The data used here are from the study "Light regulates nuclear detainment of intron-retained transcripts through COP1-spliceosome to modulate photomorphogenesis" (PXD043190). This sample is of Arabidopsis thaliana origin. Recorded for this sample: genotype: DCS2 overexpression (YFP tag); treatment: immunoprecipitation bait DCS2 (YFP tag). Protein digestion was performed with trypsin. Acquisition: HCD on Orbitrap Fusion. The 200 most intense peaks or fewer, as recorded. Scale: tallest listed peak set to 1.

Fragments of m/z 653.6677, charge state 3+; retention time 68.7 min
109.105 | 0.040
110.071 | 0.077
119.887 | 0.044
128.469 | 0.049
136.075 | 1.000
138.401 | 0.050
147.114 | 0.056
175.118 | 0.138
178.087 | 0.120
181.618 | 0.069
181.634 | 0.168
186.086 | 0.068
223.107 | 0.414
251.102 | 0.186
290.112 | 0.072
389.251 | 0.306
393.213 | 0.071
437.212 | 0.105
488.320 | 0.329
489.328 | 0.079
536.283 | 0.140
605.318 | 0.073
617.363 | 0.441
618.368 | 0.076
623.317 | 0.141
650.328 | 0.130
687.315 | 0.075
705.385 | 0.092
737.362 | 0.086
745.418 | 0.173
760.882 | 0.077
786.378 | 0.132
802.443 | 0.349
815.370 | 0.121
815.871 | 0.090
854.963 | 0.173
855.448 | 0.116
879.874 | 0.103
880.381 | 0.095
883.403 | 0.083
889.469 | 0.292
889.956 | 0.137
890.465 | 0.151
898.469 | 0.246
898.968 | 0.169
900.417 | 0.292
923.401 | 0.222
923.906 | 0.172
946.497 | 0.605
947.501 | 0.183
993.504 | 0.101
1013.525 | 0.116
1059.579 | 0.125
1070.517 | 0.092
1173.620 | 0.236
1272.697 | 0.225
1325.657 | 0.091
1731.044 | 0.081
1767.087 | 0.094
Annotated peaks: 175.118 -> y1 +R; 389.251 -> y3 +TI; 488.320 -> y4 +V; 617.363 -> y5 +E; 745.418 -> y6 +Q; 802.443 -> y7 +G; 889.469 -> y8 +S; 946.497 -> y9 +G; 1059.579 -> y10 +I; 1173.620 -> y11 +N; 1272.697 -> y12 +V; 705.385 -> y13^2 +H; 854.963 -> y16^2 +GLE; 898.469 -> y17^2 +S; 251.102 -> b2 +YS; 687.315 -> b6; 786.378 -> b7 +V; 900.417 -> b8 +N; 1013.525 -> b9 +I; 1070.517 -> b10 +G; 393.213 -> y7-NH3^2; 760.882 -> y14-H2O^2; 889.956 -> y17-NH3^2; 290.112 -> b3-H2O; 883.403 -> b8-NH3; 223.107 -> a2; 186.086 -> internal GQ; 437.212 -> internal GLEH; 110.071 -> imm H; 136.075 -> imm Y; 489.328 -> y4+i; 618.368 -> y5+i; 890.465 -> y17-NH3^2+i; 898.968 -> y17^2+i; 947.501 -> y9+i
Interpretation: YSGLEHVNIGSGQEVTIR (0.99)
Modified residues: none
Molecular formula: C84H135N25O29
Mass error: -2.3 ppm
Matched intensity: 75%
Backbone bonds with an ion: 14 of 17
Measured neutral mass: 1957.981 Da
Residues the ladder does not order: G3-E5, T16-I17